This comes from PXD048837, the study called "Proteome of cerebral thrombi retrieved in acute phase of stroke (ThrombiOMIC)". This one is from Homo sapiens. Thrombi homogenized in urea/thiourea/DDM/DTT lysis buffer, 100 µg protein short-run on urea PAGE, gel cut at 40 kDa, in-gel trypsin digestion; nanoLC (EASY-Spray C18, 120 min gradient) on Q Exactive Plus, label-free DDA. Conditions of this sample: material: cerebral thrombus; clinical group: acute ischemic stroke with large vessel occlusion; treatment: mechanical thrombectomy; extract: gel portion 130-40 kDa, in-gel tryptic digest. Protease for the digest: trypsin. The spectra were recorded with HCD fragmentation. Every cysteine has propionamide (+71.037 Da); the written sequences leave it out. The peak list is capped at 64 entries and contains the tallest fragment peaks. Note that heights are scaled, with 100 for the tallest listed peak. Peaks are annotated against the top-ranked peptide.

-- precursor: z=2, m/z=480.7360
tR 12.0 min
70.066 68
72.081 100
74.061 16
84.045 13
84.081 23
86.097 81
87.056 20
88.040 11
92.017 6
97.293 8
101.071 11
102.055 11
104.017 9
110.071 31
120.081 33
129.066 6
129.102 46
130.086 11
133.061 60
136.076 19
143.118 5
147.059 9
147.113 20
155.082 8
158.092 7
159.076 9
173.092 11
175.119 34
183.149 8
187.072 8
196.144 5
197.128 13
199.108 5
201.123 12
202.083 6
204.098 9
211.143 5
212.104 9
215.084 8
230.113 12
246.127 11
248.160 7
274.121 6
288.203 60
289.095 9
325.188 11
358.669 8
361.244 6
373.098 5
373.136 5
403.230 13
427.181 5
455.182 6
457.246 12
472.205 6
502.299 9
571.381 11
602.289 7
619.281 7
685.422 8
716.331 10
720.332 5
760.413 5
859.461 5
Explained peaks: nothing assigned
Rank 1: not identified
Precursor neutral mass: 959.457 Da